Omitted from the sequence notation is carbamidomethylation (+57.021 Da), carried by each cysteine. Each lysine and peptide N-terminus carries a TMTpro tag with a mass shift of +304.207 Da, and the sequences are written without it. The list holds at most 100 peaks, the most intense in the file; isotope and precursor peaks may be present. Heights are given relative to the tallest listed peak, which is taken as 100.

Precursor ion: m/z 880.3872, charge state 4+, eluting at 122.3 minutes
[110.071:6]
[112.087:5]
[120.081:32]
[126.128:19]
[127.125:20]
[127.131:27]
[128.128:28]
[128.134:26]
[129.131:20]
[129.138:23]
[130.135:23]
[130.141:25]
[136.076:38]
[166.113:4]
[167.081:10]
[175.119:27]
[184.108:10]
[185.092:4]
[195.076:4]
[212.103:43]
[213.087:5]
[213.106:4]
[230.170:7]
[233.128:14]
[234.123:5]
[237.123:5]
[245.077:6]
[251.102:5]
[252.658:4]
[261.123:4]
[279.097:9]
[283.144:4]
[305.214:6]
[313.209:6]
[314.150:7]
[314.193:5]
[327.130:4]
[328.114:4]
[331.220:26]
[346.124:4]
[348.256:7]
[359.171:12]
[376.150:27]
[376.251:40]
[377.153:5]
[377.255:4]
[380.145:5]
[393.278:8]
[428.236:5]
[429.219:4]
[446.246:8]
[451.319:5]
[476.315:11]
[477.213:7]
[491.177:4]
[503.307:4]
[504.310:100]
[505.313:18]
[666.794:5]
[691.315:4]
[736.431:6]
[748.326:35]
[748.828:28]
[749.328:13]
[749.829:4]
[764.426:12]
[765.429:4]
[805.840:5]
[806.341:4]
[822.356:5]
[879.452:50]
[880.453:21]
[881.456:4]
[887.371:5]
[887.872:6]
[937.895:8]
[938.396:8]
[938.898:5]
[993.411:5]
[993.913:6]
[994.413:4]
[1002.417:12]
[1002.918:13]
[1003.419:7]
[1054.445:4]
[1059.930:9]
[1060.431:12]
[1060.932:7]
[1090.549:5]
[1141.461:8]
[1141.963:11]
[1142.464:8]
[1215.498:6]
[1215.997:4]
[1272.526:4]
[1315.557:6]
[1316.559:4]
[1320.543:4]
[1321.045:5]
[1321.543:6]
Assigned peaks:
mz,ion
175.119,y1
331.220,y2
166.113,y2^2+
446.246,y3
666.794,y11^2+
748.326,y12^2+
805.840,y13^2+
887.371,y14^2+
937.895,y15^2+
1002.417,y16^2+
1059.930,y17^2+
1141.461,y18^2+
1320.543,y21^2+
376.251,b1
504.310,b2
764.426,b4
1090.549,b7
313.209,y2-H2O
314.193,y2-NH3
428.236,y3-H2O
429.219,y3-NH3
691.315,y5-NH3
822.356,y6-NH3
1054.445,y8-NH3
1315.557,y11-NH3
993.411,y16-H2O^2+
348.256,a1
476.315,a2
736.431,a4
184.108,internal PN-CO
185.092,internal DP-CO
212.103,internal PN
213.087,internal DP
233.128,internal PY-CO
245.077,internal DE
251.102,internal YD-CO
261.123,internal PY
279.097,internal YD
327.130,internal DPN
328.114,internal DET-H2O
346.124,internal DET
359.171,internal PNF
376.150,internal PYD
380.145,internal TYD
112.087,R-NH3 immonium
120.081,F immonium
136.076,Y immonium
305.214,whole tag
126.128,reporter ion
127.125,reporter ion
127.131,reporter ion
128.128,reporter ion
128.134,reporter ion
129.131,reporter ion
129.138,reporter ion
130.135,reporter ion
130.141,reporter ion
213.106,internal PN M+1
377.153,internal PYD M+1
377.255,b1 M+1
505.313,b2 M+1
748.828,y12^2+ M+1
749.328,y12^2+ M+2
749.829,y12^2+ M+3
765.429,b4 M+1
806.341,y13^2+ M+1
887.872,y14^2+ M+1
938.396,y15^2+ M+1
938.898,y15^2+ M+2
993.913,y16-H2O^2+ M+1
994.413,y16-H2O^2+ M+2
1002.918,y16^2+ M+1
1003.419,y16^2+ M+2
1060.431,y17^2+ M+1
1060.932,y17^2+ M+2
1141.963,y18^2+ M+1
1142.464,y18^2+ M+2
1316.559,y11-NH3 M+1
1321.045,y21^2+ M+1
1321.543,y21^2+ M+2
Suggested sequence: AQPYDPNFYDETYDYGGFTMMFDDRR, very strong
Elemental formula: C152[13C]7H217N35[15N]2O50S2
Calculated mass: 3517.5192 Da
Error: +0.1 ppm
Bonds covered: 16 of 25
Taxon: Homo sapiens
Stretches of unproven order: P3-Y4, P6-N7, G16-D23

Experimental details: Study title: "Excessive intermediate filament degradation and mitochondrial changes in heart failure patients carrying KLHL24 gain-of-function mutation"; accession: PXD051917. Taxonomy: Homo sapiens. Protease: trypsin. Instrument used: Orbitrap Exploris 480. Fragmentation used: HCD.